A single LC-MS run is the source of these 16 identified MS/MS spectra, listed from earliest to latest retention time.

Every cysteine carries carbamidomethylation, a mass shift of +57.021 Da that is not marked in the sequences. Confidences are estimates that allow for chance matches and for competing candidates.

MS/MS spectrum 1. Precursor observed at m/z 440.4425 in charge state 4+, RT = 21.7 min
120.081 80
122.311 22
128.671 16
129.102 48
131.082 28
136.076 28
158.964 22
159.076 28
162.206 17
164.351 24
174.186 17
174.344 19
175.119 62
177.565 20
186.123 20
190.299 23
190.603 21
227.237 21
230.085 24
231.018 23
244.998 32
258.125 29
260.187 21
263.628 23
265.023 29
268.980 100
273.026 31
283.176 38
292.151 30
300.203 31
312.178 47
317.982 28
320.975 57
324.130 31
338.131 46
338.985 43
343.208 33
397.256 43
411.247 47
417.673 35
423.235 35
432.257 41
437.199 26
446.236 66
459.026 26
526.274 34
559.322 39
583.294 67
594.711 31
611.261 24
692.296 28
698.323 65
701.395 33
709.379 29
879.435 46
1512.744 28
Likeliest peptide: FGM(+15.99)HADVESADGDVHR (confidence 90%)
Fragment annotation: immonium F = 120.081 | y5 = 583.294 | y6 = 698.323 | y1 = 175.119 | y2 = 312.178 | y3 = 411.247 | b6^2 = 338.131 | y4 = 526.274 | internal HAD = 324.130 | y5^2 = 292.151 | b6-CH4SO = 611.261

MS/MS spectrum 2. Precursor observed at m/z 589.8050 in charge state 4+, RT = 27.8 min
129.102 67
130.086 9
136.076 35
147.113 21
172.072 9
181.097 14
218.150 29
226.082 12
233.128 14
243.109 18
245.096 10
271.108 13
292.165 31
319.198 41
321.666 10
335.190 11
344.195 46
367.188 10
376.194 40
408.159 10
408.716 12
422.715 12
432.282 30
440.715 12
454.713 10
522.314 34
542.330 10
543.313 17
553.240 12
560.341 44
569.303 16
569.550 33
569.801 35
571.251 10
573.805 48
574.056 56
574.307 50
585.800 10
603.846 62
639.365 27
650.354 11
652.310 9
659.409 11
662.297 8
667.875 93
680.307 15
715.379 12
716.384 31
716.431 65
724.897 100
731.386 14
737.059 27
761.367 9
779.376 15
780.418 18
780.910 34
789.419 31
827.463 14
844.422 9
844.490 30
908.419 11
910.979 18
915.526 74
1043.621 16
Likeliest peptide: M(+15.99)PYKGSVENGAYKAQGVQLTAK (confidence 99%)
Fragment annotation: y14^2 = 724.897 | y13^2 = 667.875 | y9 = 915.526 | y1-H2O = 129.102 | y7 = 716.431 | y11^2 = 603.846 | precursor-CH4SO^4 13C = 574.056 | precursor-CH4SO^4 13C2 = 574.307 | precursor-CH4SO^4 = 573.805 | y5 = 560.341 | y3 = 319.198 | immonium Y = 136.076 | y10^2 = 522.314 | y15-NH3^2 = 780.910 | y14-NH3^2 = 716.384 | internal YK = 292.165 | y15^2 = 789.419 | y8 = 844.490 | y4 = 432.282 | y2 = 218.150 | y12^2 = 639.365 | y21^3 = 737.059 | y1 = 147.113 | internal NGA = 243.109 | y15-H2O^2 = 780.418 | y18^2 = 910.979 | y5-NH3 = 543.313 | y10 = 1043.621 | b7 = 779.376 | b6 = 680.307 | y8-NH3 = 827.463 | b2-CH4SO = 181.097 | b7-CH4SO = 715.379 | b8 = 908.419 | y19^3 = 650.354 | y6 = 659.409 | b8^2 = 454.713 | b3 = 408.159 | y5-H2O = 542.330 | b2 = 245.096 | a6 = 652.310 | y1-NH3 = 130.086 | b8-CH4SO = 844.422 | b7-H2O = 761.367 | internal NG = 172.072 | b6-H2O = 662.297

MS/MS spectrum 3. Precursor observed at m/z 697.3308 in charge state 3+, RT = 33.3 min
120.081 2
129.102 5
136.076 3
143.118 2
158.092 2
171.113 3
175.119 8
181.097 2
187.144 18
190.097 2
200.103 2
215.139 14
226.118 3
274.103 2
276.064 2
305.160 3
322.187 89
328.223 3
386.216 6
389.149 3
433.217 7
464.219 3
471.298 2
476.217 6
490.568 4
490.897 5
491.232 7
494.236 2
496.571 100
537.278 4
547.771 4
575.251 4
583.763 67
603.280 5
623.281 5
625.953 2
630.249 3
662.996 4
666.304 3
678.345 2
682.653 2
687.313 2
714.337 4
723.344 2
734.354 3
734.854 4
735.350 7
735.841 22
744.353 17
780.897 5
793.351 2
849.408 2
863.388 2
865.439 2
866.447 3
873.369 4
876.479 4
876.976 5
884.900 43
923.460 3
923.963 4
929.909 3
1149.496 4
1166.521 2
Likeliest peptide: TLLCDPPRADRGDEGDFR (confidence 90%)
Fragment annotation: y2 = 322.187 | b16^2 = 884.900 | y13-NH3^2 = 735.841 | a2 = 187.144 | y13^2 = 744.353 | b2 = 215.139 | y1 = 175.119 | y13-H2O^2 = 735.350 | y8^2 = 476.217 | b5 = 603.280 | y5 = 623.281 | b13^2 13C = 734.854 | y15-NH3^2 = 873.369 | internal PPRAD = 537.278 | y16-NH3^2 = 929.909 | internal LCD = 389.149 | b13^2 = 734.354 | b3 = 328.223 | y2-NH3 = 305.160 | y14-NH3^2 = 793.351 | y16^3 = 625.953 | y1-NH3 = 158.092 | immonium F = 120.081 | internal CD = 276.064 | y4 = 494.236 | y12-NH3^2 = 687.313

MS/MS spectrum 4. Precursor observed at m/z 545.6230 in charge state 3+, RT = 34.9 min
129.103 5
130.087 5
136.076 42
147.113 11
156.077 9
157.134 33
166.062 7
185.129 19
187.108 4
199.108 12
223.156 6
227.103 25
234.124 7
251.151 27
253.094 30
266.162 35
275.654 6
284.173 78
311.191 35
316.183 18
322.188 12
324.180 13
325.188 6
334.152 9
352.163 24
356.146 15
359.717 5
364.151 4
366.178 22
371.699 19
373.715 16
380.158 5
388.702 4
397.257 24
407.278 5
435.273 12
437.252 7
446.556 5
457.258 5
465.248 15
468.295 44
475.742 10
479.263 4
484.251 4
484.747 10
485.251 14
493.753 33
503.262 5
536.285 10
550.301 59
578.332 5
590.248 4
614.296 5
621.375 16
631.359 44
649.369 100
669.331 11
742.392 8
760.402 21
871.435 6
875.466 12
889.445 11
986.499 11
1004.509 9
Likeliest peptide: ALIHDVPEEYAIHK (confidence 99%)
Fragment annotation: b6 = 649.369 | y2 = 284.173 | b5 = 550.301 | y4 = 468.295 | y5 = 631.359 | immonium Y = 136.076 | y2-H2O = 266.162 | a2 = 157.134 | y8^2 = 493.753 | internal HD = 253.094 | internal IH = 251.151 | internal PE = 227.103 | y3 = 397.257 | internal HDV = 352.163 | internal IHD = 366.178 | y6 = 760.402 | y6-H2O^2 = 371.699 | b2 = 185.129 | y5^2 = 316.183 | a6 = 621.375 | b7^2 = 373.715 | internal PEE = 356.146 | internal IHDV = 465.248 | internal YAIH = 485.251 | internal PE-CO = 199.108 | b8 = 875.466 | internal AIH = 322.188 | b4 = 435.273 | y11^2 = 669.331 | y8 = 986.499 | y1 = 147.113 | y7 = 889.445 | y8-H2O^2 = 484.747 | b9 = 1004.509 | y6-H2O = 742.392 | internal IH-CO = 223.156 | y7-H2O = 871.435 | b5^2 = 275.654 | b6^2 = 325.188 | y1-NH3 = 130.087 | y1-H2O = 129.103 | y11^3 = 446.556 | a4 = 407.278 | internal LIHD = 479.263 | internal EYA = 364.151 | internal PEEYA = 590.248 | y12^3 = 484.251

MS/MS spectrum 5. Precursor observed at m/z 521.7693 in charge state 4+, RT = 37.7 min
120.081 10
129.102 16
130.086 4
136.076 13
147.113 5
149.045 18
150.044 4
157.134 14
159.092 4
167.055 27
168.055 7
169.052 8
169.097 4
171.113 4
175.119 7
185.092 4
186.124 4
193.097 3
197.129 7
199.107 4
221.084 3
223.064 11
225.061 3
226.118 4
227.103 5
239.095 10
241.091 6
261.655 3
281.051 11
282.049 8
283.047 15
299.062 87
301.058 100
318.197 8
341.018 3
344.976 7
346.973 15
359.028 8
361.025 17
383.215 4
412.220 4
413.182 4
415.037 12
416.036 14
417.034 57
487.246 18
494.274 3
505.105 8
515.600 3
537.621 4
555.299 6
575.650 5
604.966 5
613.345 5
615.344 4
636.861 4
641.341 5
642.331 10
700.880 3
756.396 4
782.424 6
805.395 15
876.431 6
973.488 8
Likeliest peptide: AIGKPEWITDPAYSTAHAR (confidence 90%)
Fragment annotation: y9^2 = 487.246 | y7 = 805.395 | a2 = 157.134 | immonium Y = 136.076 | y6 = 642.331 | y9 = 973.488 | y1 = 175.119 | b7 = 782.424 | y8 = 876.431 | y5 = 555.299 | immonium W = 159.092 | y3 = 383.215

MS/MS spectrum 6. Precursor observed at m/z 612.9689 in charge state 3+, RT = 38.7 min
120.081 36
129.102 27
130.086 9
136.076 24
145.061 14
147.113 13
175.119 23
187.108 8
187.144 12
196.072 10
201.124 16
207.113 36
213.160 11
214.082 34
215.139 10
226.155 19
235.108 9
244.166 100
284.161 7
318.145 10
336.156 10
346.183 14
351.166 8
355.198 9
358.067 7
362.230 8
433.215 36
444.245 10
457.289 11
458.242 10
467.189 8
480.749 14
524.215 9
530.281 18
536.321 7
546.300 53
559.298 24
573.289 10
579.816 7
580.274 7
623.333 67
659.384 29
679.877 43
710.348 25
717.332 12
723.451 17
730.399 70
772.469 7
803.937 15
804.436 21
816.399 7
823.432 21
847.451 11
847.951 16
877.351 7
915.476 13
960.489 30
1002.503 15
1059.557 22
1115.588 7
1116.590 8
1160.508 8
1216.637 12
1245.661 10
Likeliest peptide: YCHSTVETSLLLSGNR (confidence 90%)
Fragment annotation: y5 = 546.300 | y4 = 433.215 | y6 = 659.384 | immonium Y = 136.076 | y1 = 175.119 | y3 = 346.183 | b9-H2O^2 = 524.215 | b10-H2O = 1160.508 | y7 = 772.469 | b7 = 877.351

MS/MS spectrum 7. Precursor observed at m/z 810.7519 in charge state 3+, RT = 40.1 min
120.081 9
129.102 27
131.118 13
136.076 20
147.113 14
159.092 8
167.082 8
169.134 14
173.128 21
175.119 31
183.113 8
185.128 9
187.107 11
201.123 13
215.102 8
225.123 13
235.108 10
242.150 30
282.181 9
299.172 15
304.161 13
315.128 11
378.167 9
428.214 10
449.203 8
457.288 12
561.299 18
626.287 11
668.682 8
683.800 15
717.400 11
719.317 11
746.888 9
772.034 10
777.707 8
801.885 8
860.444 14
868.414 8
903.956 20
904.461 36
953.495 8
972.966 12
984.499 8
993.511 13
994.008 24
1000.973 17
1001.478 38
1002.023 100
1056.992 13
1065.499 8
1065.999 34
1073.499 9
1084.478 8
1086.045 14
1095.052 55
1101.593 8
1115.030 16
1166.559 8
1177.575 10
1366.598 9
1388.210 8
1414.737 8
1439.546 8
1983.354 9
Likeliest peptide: IQGEPVSGQLNLAGSFDRKEER (confidence 90%)
Fragment annotation: y18^2 = 1002.023 | y20^2 = 1095.052 | y16^2 13C = 904.461 | y1 = 175.119 | b2 = 242.150 | y18-NH3^2 13C = 994.008 | y16^2 = 903.956 | y4 = 561.299 | b3 = 299.172 | y20-H2O^2 = 1086.045 | y15^2 = 860.444 | b2-NH3 = 225.123 | y2 = 304.161 | y18-NH3^2 = 993.511 | y5 = 717.400 | internal QGE = 315.128 | b4 = 428.214 | immonium F = 120.081 | y17^2 = 953.495

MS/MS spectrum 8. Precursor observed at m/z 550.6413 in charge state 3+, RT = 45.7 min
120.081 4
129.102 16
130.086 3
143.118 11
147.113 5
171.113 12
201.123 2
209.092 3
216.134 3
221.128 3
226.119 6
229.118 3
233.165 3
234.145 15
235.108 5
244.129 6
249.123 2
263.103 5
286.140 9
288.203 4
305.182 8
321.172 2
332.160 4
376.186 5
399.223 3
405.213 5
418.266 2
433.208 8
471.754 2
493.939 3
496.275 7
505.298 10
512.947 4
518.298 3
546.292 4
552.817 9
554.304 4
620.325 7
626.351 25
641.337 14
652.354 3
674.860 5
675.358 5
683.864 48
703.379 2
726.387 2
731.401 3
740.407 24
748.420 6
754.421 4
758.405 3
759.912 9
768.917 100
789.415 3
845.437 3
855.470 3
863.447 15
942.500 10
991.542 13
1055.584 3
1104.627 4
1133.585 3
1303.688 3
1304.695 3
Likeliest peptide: LGIDFLKDKDSLASK (confidence 99%)
Fragment annotation: y14^2 = 768.917 | y12^2 = 683.864 | y11^2 = 626.351 | y13^2 = 740.407 | y1-H2O = 129.102 | y8 = 863.447 | y2 = 234.145 | y9 = 991.542 | b2 = 171.113 | a2 = 143.118 | y5 = 505.298 | y10^2 = 552.817 | internal GID = 286.140 | y14-H2O^2 = 759.912 | internal GIDF = 433.208 | y3 = 305.182 | y6 = 620.325 | y9^2 = 496.275 | y7 = 748.420 | y1 = 147.113 | internal DF = 263.103 | internal DF-CO = 235.108 | y12-NH3^2 = 675.358 | y12-H2O^2 = 674.860 | internal IDF = 376.186 | b5 = 546.292 | y10 = 1104.627 | immonium F = 120.081 | y14^3 = 512.947 | y13^3 = 493.939 | a5 = 518.298 | y2-H2O = 216.134 | y8-H2O = 845.437 | internal ID = 229.118 | b4 = 399.223 | y1-NH3 = 130.086 | y4-NH3^2 = 201.123 | y4 = 418.266
Probably mixed in: DKTTFISTISHELR/3 at m/z 549.96, with b2 = 244.129 | y2 = 288.203 | y4 = 554.304 | y5 = 641.337 | y6 = 754.421 | y7 = 855.470 | y8 = 942.500 | y9 = 1055.584

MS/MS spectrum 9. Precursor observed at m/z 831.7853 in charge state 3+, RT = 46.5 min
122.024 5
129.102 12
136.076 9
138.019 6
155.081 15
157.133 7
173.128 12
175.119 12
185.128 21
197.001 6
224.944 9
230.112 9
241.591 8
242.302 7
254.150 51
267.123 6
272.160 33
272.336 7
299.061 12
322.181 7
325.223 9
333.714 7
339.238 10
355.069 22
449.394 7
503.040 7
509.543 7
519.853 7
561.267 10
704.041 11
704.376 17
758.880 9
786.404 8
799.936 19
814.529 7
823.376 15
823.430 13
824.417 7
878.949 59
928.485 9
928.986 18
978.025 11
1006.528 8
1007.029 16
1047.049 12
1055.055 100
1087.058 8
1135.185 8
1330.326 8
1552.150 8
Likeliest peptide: LASLPGVVPGKYDRPNGCLLNPR (confidence 90%)
Fragment annotation: y19^2 = 1055.055 | y15^2 = 878.949 | b3-H2O = 254.150 | b3 = 272.160 | b2 = 185.128 | y16^2 13C = 928.986 | y18^2 13C = 1007.029 | internal PG = 155.081 | y1 = 175.119 | y17^2 = 978.025 | internal PGKYD = 561.267 | y16^2 = 928.485 | immonium Y = 136.076 | y18^2 = 1006.528 | a2 = 157.133

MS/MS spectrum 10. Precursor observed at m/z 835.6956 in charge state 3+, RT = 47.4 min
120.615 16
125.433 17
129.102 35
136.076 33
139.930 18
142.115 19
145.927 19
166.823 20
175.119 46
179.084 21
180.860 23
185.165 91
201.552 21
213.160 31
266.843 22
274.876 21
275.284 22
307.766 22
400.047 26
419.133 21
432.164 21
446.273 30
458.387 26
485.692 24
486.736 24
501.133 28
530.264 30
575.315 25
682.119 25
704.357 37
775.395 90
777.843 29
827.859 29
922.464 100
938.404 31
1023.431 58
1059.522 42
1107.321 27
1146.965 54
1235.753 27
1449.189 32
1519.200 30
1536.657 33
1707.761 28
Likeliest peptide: VLSCGNGGSHCDAMHFAEELTGR (confidence 90%)
Fragment annotation: y8 = 922.464 | a2 = 185.165 | y7 = 775.395 | y19^2 = 1023.431 | y21^2 = 1146.965 | y1 = 175.119 | y9 = 1059.522 | y6 = 704.357 | y13 = 1536.657 | b2 = 213.160 | y4 = 446.273 | y9^2 = 530.264 | y5 = 575.315 | internal SCGN = 419.133

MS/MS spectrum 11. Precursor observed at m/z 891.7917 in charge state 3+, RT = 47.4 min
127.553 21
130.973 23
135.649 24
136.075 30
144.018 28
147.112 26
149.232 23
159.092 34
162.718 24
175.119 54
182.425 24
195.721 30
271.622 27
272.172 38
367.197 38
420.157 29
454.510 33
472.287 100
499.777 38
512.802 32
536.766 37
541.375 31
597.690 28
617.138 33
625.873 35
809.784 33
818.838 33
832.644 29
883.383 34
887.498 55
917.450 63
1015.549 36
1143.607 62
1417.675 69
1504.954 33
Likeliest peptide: RYTPNVADATEAQIQQATKDSIPR (confidence 90%)
Fragment annotation: y4 = 472.287 | b13 = 1417.675 | b8 = 917.450 | y10 = 1143.607 | y8 = 887.498 | y1 = 175.119 | y2 = 272.172 | b10-NH3^2 = 536.766 | y9 = 1015.549 | immonium Y = 136.075

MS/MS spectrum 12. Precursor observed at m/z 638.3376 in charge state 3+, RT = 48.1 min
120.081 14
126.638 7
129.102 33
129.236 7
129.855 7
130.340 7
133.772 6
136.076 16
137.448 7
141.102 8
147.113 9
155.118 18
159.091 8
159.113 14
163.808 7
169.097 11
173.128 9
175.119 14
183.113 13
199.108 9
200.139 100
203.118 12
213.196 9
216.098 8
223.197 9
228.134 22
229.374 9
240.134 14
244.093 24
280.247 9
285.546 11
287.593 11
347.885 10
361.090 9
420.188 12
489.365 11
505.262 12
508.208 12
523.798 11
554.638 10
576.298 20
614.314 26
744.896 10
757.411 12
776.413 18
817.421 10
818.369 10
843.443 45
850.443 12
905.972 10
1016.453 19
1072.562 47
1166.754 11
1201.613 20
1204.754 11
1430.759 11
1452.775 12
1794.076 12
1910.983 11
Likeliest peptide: NIGDALKEPAQSLAESAAK (confidence 90%)
Fragment annotation: a2 = 200.139 | y11 = 1072.562 | y17^2 = 843.443 | y1-H2O = 129.102 | internal GDA = 244.093 | b2 = 228.134 | y12 = 1201.613 | y6 = 576.298 | y8 = 776.413 | y15^2 = 757.411 | y5 = 505.262 | y1 = 147.113

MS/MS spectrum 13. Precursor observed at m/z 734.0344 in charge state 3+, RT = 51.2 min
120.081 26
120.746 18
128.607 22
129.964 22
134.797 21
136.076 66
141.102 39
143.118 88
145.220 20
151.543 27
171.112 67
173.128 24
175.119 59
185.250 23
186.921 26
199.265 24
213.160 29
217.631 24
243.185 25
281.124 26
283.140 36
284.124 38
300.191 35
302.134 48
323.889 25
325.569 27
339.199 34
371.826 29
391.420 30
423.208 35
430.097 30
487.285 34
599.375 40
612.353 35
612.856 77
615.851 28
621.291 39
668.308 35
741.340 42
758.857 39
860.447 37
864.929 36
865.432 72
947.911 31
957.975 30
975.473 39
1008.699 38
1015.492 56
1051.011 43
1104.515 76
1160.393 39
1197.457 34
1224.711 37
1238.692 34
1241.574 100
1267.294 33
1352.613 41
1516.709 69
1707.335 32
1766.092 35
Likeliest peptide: VADSVLVFQHEDDEQVTIR (confidence 99%)
Fragment annotation: y10 = 1241.574 | a2 = 143.118 | y9 = 1104.515 | y14^2 13C = 865.432 | y12 = 1516.709 | b2 = 171.112 | y1 = 175.119 | y17^2 = 1015.492 | internal DSV = 302.134 | y18^2 = 1051.011 | y11-NH3 = 1352.613 | y12^2 = 758.857 | y8 = 975.473 | y10^2 = 621.291 | internal DSV-H2O = 284.124 | y7 = 860.447 | y14^2 = 864.929 | internal SVL = 300.191 | y16^2 = 957.975 | immonium F = 120.081

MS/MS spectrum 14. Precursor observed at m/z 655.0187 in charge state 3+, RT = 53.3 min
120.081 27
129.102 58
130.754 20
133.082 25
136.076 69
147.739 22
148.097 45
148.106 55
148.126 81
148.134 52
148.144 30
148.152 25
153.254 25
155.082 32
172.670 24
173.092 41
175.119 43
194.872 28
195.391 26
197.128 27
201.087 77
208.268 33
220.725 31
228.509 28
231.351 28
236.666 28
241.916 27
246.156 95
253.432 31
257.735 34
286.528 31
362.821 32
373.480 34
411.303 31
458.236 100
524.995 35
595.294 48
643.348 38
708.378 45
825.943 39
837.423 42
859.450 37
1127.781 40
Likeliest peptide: EALGTNWLKLEIHPDAR (confidence 90%)
Fragment annotation: y4 = 458.236 | y2 = 246.156 | b2 = 201.087 | y5 = 595.294 | y6 = 708.378 | y1 = 175.119 | y7 = 837.423 | a2 = 173.092 | b15^2 = 859.450

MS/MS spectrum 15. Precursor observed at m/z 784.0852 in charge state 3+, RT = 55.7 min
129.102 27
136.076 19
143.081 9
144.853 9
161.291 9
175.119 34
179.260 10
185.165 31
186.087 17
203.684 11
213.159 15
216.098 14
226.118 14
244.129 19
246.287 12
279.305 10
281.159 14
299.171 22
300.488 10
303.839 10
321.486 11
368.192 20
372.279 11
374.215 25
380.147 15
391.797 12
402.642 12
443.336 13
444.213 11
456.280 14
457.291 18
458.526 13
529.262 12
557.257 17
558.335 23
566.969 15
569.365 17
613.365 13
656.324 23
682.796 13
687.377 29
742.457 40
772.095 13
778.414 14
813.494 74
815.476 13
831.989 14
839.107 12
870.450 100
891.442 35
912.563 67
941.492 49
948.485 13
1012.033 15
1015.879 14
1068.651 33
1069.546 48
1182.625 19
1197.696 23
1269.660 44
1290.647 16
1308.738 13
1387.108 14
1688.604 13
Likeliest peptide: VLDKILNYTNTEMKEAIAQR (confidence 99%)
Fragment annotation: y18^2 = 1069.546 | y15^2 = 891.442 | y1 = 175.119 | a2 = 185.165 | y6 = 687.377 | y3 = 374.215 | y5 = 558.335 | immonium Y = 136.076 | b5 = 569.365 | y11 = 1290.647 | b2 = 213.159 | y17^2 = 1012.033 | precursor-NH3^3 = 778.414 | b4 = 456.280 | y7 = 815.476

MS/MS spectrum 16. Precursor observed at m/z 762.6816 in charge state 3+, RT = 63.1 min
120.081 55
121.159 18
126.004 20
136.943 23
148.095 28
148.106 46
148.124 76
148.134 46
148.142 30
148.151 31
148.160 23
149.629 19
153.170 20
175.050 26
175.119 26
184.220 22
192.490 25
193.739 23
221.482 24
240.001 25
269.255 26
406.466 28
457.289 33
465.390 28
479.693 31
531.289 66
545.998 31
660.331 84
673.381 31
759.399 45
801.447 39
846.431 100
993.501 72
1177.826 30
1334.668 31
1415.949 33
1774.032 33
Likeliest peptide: TNNLM(+15.99)ADPEGSFFSVEGGEIR (confidence 90%)
Fragment annotation: y8 = 846.431 | y6 = 660.331 | y9 = 993.501 | y5 = 531.289 | immonium F = 120.081 | y7 = 759.399 | y1 = 175.119

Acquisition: Source species: Escherichia coli. Photo-leucine labelled E. coli UV-crosslinked in cells; membrane enrichment, SDS-PAGE in-gel trypsin digestion, SCX then SEC fractionation; C18 nanoLC on Orbitrap Fusion Lumos, DDA, decision-tree HCD, Orbitrap MS2. Experimental condition: run type: fraction series; strain: K12; material: cells; treatment: photo-leucine labelling and in-cell UV crosslinking; dose: 0.75 mM photo-leucine; time: 22 h growth; medium: M9 minimal medium with 0.2% glucose; extract: membrane fraction, crosslinked peptides enriched by SCX and SEC; fraction: SCX20_SEC10. enzyme=trypsin. Spectrometer: Orbitrap Fusion Lumos.